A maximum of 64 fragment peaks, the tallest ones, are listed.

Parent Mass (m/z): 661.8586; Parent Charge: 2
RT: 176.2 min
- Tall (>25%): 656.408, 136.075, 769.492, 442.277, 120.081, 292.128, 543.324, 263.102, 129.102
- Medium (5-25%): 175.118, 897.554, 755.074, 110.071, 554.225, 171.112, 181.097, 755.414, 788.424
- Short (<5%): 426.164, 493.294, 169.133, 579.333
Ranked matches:
- FDYQILTPGLR (prob. 75%)
- FDYQLLTPGLR (prob. 25%)
Neutral mass: 1321.703 Da
Identified fragments (first sequence): 120.081: imm(F) | 136.075: imm(Y) | 171.112: internal GL | 175.118: y1 | 263.102: b2 | 292.128: internal YQ | 426.164: b3 | 442.277: y4 | 543.324: y5 | 554.225: b4 | 656.408: y6 | 769.492: y7 | 897.554: y8

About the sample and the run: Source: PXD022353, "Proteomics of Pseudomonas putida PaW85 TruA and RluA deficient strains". This sample is of Pseudomonas putida KT2440 origin. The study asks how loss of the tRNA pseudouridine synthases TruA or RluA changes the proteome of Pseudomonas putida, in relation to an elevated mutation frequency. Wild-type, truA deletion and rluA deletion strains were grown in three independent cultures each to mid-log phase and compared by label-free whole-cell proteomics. The digest was prepared with trypsin. Spectrometer: LTQ Orbitrap XL.